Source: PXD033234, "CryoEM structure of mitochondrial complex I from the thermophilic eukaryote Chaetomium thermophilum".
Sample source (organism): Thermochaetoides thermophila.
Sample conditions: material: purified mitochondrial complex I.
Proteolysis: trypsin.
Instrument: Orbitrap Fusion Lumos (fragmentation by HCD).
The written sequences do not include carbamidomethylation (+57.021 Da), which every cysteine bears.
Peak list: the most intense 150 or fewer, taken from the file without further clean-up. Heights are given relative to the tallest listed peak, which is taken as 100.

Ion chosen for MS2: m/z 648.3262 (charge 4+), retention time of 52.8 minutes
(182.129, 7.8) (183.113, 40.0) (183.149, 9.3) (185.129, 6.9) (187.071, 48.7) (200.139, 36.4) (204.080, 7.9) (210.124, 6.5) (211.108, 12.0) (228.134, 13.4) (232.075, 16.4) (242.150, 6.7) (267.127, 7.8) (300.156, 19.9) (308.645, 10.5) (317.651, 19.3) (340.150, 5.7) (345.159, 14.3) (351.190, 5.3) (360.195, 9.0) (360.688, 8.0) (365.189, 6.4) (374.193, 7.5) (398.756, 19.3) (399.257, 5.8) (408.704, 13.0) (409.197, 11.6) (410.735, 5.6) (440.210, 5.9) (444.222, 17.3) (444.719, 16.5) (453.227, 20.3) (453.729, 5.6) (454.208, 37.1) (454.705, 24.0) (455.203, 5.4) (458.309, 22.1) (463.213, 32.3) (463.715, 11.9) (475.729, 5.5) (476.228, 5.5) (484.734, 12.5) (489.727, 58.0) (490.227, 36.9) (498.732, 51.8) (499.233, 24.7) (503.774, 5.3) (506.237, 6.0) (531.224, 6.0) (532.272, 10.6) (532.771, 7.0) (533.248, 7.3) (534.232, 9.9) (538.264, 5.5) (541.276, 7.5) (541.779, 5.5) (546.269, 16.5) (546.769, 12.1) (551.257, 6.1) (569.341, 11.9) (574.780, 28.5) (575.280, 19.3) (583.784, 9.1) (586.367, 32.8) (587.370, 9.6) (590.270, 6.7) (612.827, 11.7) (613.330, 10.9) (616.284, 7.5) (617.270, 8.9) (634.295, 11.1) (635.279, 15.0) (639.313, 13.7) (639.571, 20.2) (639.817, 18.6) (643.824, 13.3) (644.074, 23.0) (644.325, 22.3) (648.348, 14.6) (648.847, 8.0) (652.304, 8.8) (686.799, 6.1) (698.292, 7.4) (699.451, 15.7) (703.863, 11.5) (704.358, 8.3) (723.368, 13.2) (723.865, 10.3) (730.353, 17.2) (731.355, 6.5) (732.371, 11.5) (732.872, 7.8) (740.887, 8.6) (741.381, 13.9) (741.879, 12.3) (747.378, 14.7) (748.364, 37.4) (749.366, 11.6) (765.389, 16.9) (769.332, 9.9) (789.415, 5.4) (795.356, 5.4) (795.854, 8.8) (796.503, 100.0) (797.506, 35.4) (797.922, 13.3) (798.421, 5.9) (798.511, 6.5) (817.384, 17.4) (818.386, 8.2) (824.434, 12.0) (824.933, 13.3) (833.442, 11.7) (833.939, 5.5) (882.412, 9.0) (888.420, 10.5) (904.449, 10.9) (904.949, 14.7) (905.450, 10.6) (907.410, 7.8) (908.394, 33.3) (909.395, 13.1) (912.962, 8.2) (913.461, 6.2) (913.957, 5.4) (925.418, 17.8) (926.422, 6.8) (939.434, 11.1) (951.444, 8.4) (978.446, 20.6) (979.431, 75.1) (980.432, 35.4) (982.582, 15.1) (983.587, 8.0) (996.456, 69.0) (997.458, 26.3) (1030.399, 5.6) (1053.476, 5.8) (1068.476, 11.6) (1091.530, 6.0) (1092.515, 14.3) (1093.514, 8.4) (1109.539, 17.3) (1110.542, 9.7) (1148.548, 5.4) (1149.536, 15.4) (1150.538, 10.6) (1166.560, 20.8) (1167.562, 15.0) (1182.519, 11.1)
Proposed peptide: QVEGHTICALGEAFAWPIQGLIR plus an aluminium ion in place of three protons (+23.958 Da), site not determined
Probability correct: 0.90
Protein: NADH dehydrogenase [ubiquinone] flavoprotein 1, mitochondrial (CTHT_0040970, G0SA46)
Position in protein: 444-466
Organism: Chaetomium thermophilum
Neutral mass: 2589.276 Da
Annotation: 185.13 int. AL, 187.07 int. EG, 200.14 a2, 204.08 int. CA-CO, 210.12 b2-H2O, 211.11 b2-NH3, 228.13 b2, 232.08 int. CA, 242.15 int. IQ, 267.13 b5-H2O 2+, 317.65 b6-H2O 2+, 340.15 b3-NH3, 345.16 int. ICA, 374.19 b7-H2O 2+, 398.76 y7 2+, 399.26 y7 2+ isotope, 454.21 b8-H2O 2+, 458.31 y4, 463.21 b8 2+, 463.72 b8 2+ isotope, 476.23 int. AFAW, 489.73 b9-H2O 2+, 490.23 b9-H2O 2+ isotope, 498.73 b9 2+, 499.23 b9 2+ isotope, 533.25 b5-H2O, 534.23 b5-NH3, 546.27 b10-H2O 2+, 546.77 b10-H2O 2+ isotope, 551.26 b5, 569.34 y5-NH3, 574.78 b11-H2O 2+, 575.28 b11-H2O 2+ isotope, 583.78 b11 2+, 586.37 y5, 587.37 y5 isotope, 634.30 b6-H2O, 635.28 b6-NH3, 643.82 p-H2O 4+, 644.07 p-NH3 4+, 644.33 p-NH3 4+ isotope, 652.30 b6, 686.80 b13-H2O 2+, 699.45 y6, 703.86 y12-H2O 2+, 704.36 y12-H2O 2+ isotope, 732.37 y13-H2O 2+, 732.87 y13-H2O 2+ isotope, 741.38 y13 2+, 741.88 y13 2+ isotope, 747.38 b7-H2O, 748.36 b7-NH3, 749.37 b7-NH3 isotope, 765.39 b7, 769.33 b14 2+, 795.85 b15-H2O 2+, 796.50 y7, 797.51 y7 isotope, 797.92 y14 2+, 798.42 y14 2+ isotope, 798.51 y7 2nd isotope, 824.43 y15-H2O 2+, 824.93 y15-NH3 2+, 833.44 y15 2+, 833.94 y15 2+ isotope, 904.45 y16-H2O 2+, 904.95 y16-H2O 2+ isotope, 905.45 y16-H2O 2+ 2nd isotope, 907.41 b8-H2O, 908.39 b8-NH3, 909.40 b8-NH3 isotope, 925.42 b8, 926.42 b8 isotope, 978.45 b9-H2O, 979.43 b9-NH3, 980.43 b9-NH3 isotope, 982.58 y8, 983.59 y8 isotope, 996.46 b9, 997.46 b9 isotope, 1091.53 b10-H2O, 1092.52 b10-NH3, 1093.51 b10-NH3 isotope, 1109.54 b10, 1110.54 b10 isotope, 1148.55 b11-H2O, 1149.54 b11-NH3, 1150.54 b11-NH3 isotope, 1166.56 b11, 1167.56 b11 isotope